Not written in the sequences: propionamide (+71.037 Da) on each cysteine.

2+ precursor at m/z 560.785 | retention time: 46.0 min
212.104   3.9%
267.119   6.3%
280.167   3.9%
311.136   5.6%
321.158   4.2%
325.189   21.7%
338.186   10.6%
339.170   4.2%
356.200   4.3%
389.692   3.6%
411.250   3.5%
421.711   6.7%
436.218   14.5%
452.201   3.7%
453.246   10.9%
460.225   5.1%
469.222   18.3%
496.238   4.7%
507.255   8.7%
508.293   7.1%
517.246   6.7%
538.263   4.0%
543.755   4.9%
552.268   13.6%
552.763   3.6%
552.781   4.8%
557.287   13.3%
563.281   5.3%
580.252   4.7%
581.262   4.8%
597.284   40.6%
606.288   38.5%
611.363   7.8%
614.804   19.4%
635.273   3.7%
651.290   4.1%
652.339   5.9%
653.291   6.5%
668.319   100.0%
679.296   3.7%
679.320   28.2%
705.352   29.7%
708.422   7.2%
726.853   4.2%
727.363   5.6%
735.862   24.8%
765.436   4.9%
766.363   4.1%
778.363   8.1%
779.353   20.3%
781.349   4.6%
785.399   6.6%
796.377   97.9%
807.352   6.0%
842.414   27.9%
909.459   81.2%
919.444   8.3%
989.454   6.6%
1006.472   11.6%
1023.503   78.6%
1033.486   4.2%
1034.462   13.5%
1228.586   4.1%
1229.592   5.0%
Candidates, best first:
1) PNLQAQMYR	99%
PTMs: none
Elemental formula: C48H77N15O14S
Monoisotopic mass: 1119.5495 Da
Explained intensity: 59%
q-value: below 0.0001
Protein: AP-2 complex subunit alpha-2 (AP2A2, O94973)
Location: 909-917
Protein's organism: Homo sapiens
Order not shown by the fragments: Y8-R9
Peak labels:
668.319  y5
796.377  y6
909.459  y7
1023.503  y8
597.284  y4
325.189  b3
779.353  y6-NH3
469.222  y3
436.218  b4-NH3
552.268  prec-NH3(2+)
1006.472  y8-NH3
453.246  b4
338.186  y2
507.255  b5-NH3
652.339  b6
580.252  y4-NH3
321.158  y2-NH3
651.290  y5-NH3
766.363  b7-NH3
212.104  b2
452.201  y3-NH3

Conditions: Taxon: Homo sapiens. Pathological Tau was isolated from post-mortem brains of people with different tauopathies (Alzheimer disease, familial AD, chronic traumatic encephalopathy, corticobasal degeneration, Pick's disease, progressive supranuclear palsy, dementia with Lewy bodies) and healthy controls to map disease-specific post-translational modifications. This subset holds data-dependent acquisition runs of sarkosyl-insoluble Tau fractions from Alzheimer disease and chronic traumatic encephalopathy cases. Recorded for this sample: material: cerebral cortex; clinical group: chronic traumatic encephalopathy; extract: sarkosyl-insoluble fraction. Cleavage enzyme: trypsin. MS/MS acquired on timsTOF Pro.